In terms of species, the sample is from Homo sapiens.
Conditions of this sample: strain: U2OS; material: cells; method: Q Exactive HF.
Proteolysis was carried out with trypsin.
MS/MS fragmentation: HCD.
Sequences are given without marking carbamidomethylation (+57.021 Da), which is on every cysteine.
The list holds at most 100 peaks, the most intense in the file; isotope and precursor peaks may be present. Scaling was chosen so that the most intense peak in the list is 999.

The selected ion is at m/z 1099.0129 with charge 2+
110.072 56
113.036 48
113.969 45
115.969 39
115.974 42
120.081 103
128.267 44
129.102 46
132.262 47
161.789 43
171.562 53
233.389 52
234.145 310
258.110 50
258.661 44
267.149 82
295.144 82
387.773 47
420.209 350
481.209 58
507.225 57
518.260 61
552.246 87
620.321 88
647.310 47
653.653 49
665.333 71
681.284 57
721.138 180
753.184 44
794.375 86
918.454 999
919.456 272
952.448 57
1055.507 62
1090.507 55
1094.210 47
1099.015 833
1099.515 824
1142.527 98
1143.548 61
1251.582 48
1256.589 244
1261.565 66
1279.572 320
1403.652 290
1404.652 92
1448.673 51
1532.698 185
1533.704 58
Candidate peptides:
1. FFGEALEFNSHPSNSIGESK	0.99
Modifications: none | Elemental formula: C98H141N25O33 | Calculated mass: 2196.0124 Da | Precursor error: -0.5 ppm | Matched intensity: 83% | Bond coverage: 11 of 19 | Protein: Zinc finger protein 592 (ZNF592, Q92610) | Protein positions: 237-256 | Protein's organism: Homo sapiens | Neutral mass: 2196.011 Da
What each peak is: y2 = 234.145, y4 = 420.209, y6 = 620.321, y9 = 918.454, y10 = 1055.507, y12 = 1256.589, y13 = 1403.652, y14 = 1532.698, b2 = 295.144, b4 = 481.209, b5 = 552.246, b6 = 665.333, b7 = 794.375, b10 = 1142.527, b11 = 1279.572, y1-H2O = 129.102, b11-H2O = 1261.565, a2 = 267.149, a11 = 1251.582, precursor-NH3²⁺ = 1090.507, precursor²⁺ = 1099.015, internal-GEA = 258.110, imm. H = 110.072, imm. F = 120.081, y9 iso1 = 919.456, precursor²⁺ iso1 = 1099.515, y13 iso1 = 1404.652, y14 iso1 = 1533.704